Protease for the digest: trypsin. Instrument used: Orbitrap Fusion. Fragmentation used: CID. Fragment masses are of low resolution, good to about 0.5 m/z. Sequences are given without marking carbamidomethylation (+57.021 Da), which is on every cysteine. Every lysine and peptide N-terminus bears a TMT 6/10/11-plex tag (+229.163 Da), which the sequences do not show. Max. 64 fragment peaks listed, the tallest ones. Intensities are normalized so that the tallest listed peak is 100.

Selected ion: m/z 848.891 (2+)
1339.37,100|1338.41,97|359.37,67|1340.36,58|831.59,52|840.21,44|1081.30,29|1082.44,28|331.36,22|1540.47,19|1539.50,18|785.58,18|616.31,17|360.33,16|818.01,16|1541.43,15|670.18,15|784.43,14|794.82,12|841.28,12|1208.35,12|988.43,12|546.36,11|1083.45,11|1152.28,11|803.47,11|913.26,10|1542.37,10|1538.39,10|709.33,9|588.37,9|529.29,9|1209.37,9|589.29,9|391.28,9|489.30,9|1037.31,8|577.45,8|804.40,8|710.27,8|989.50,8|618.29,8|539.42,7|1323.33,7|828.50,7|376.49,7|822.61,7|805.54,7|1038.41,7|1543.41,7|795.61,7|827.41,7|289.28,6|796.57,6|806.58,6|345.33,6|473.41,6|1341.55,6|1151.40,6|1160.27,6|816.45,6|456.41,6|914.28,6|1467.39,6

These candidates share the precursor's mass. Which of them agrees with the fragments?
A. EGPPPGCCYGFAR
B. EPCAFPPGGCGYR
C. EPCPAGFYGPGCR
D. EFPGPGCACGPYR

It's C: EPCPAGFYGPGCR. For the b and y ions, the match counts are 3 for A, 6 for B, 15 for C and 4 for D.

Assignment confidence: confident
Fragment assignments:
y12 13C 1339.37
y12 1338.41
b1 359.37
parent-H2O++ 840.21
y10 1081.30
a1 331.36
b3 616.31
b1 13C 360.33
y12++ 670.18
b5 784.43
b9 1208.35
b7 988.43
y5 546.36
y8 913.26
y6 709.33
a3 588.37
y5-NH3 529.29
b9 13C 1209.37
y4 489.30
b7 13C 989.50
b8 1151.40
b2 456.41
y8 13C 914.28